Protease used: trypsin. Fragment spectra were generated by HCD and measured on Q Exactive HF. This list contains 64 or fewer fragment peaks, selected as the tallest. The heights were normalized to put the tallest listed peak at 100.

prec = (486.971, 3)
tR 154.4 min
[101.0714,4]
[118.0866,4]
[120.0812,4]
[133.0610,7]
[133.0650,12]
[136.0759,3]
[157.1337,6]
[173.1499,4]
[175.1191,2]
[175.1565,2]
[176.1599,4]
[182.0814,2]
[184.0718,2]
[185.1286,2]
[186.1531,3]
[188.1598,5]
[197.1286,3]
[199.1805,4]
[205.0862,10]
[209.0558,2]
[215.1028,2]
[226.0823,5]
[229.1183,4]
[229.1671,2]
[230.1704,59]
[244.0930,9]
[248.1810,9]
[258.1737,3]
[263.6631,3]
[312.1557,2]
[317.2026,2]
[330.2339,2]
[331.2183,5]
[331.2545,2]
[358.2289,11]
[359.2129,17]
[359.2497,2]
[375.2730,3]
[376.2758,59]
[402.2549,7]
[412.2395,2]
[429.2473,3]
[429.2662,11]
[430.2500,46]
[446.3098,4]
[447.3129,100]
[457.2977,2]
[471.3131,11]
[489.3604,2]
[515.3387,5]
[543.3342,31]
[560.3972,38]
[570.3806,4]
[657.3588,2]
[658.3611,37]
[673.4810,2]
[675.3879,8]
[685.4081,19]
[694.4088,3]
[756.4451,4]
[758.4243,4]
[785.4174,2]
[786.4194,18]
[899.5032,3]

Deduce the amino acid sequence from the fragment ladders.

A precursor at m/z 486.971 with charge 3+ means a neutral mass of 1457.891 Da.

y series | from C-terminus | start H2O + H+ (19.018):
y1 376.2758: +357.2580 = K(+229.16)
y2 447.3129: +71.0371 = A
y3 560.3972: +113.0843 = L/I
y4 673.4810: +113.0838 = L/I
Whole peptide (MH+) minus the last y ion: 785.42 = an open gap

b series read N-terminus first; origin at a proton (1.007):
b1 359.2129: +358.2056 = E with the terminal +229.16
b2 430.2500: +71.0371 = A
b3 543.3342: +113.0842 = L/I
b4 658.3611: +115.0269 = D
b5 786.4194: +128.0583 = Q
b6 899.5032: +113.0838 = L/I
Between the last b ion and the whole peptide (MH+ - H2O): 541.38 = an open gap

Matched peptide: [TMT6plex]-EAIDQIIAK[TMT6plex]. Calculated mass: 1457.886 Da. The masses do not tell L from I, so that choice is not read from the ladders.

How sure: very strong, 99%
Peak assignments: 376.28 = y1, 447.31 = y2, 560.40 = y3, 673.48 = y4, 359.21 = b1, 430.25 = b2, 543.33 = b3, 658.36 = b4, 786.42 = b5, 899.50 = b6, 359.25 = y1-NH3, 412.24 = b2-H2O, 331.22 = a1, 402.25 = a2, 758.42 = a5, 157.13 = int(AI-CO), 185.13 = int(AI), 229.12 = int(ID), 244.09 = int(DQ), 101.07 = Imm-Q, 230.17 = cleaved tag